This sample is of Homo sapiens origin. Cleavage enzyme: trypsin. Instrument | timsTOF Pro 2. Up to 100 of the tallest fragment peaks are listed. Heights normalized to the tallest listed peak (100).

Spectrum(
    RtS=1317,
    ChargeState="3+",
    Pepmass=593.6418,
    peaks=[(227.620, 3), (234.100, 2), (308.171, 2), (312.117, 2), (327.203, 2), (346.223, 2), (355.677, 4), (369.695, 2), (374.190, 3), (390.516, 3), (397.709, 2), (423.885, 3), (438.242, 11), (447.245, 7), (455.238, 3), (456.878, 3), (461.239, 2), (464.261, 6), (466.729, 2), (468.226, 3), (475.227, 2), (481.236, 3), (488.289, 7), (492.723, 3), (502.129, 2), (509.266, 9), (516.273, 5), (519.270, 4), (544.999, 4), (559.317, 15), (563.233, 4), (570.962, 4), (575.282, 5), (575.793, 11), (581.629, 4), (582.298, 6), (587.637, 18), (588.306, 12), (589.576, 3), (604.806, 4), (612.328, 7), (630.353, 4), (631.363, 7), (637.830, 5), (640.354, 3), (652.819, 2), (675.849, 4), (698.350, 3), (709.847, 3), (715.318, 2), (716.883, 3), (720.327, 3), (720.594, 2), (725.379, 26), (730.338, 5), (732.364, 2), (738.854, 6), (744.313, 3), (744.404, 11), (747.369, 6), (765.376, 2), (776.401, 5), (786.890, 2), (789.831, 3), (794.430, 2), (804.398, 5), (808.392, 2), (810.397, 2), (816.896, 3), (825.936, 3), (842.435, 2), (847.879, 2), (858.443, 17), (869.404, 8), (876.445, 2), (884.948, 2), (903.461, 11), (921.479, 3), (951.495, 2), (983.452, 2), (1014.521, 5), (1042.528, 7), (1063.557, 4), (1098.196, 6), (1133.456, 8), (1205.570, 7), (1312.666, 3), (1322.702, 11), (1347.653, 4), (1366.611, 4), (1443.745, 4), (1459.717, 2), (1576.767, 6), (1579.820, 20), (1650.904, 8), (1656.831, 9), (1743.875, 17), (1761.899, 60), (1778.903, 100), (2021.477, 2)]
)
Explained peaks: {"y(5)+": 488.289, "y(6)+ +A": 559.317, "y(7)+ +A": 630.353, "y(8)+ +N": 744.404, "y(9)+ +N": 858.443, "y(11)+ +GV": 1014.521, "y(13)++ +GH": 604.806, "b(7)+": 765.376, "b(9)+ +GV": 921.479, "b(9)++": 461.239, "b(11)++ +NN": 575.282, "b(15)++": 738.854, "b(17)++ +VG": 816.896, "y(15)-NH3++": 716.883, "b(3)-H2O+": 312.117, "b(7)-H2O+": 747.369, "b(7)-H2O++": 374.190, "b(8)-H2O+": 804.398, "b(9)-H2O+": 903.461, "b(10)-H2O++": 509.266, "b(15)-NH3+": 1459.717, "b(15)-NH3++": 730.338, "b(17)-NH3++": 808.392, "parent-H2O+++": 587.637, "parent+": 1778.903, "int. LGH": 308.171}
Putative IDs: {"EAEKLGHGVNNAAGQVGK": "confident, 99%"}
Mods: none | Formula: C74H123N25O26 | Theoretical neutral mass: 1777.9071 Da | Mass error: -2.0 ppm | Backbone bonds with an ion: 9 of 17 | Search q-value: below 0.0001 | Protein: Suprabasin (SBSN, Q6UWP8) | Protein positions: 111-128 | Taxon: Homo sapiens